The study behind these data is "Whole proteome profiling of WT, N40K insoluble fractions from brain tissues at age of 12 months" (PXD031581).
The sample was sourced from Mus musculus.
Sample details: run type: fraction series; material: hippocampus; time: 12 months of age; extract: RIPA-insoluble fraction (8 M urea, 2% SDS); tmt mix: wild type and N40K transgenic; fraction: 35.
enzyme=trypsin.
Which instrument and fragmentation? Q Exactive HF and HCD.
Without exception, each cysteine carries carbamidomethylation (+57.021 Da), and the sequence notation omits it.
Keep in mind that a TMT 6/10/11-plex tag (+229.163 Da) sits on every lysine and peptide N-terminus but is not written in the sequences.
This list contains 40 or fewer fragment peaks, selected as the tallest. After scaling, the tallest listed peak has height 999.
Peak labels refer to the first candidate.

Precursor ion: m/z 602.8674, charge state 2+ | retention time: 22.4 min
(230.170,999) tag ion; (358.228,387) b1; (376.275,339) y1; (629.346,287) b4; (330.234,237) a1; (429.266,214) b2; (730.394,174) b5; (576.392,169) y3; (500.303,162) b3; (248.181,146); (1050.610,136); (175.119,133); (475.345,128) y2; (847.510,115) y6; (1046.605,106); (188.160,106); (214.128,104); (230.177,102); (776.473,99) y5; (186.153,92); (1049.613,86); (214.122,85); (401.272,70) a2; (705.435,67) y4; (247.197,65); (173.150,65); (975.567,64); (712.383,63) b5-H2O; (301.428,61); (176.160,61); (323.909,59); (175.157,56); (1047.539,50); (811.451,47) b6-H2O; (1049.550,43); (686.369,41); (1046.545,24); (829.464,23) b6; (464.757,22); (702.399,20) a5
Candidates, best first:
#1 QAAETVK 0.99
PTMs: only the fixed ones; Mass error: -2.2 ppm; Matched intensity: 68%; Cleavages seen: 6 of 6; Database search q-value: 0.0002; Observed mass: 1203.720 Da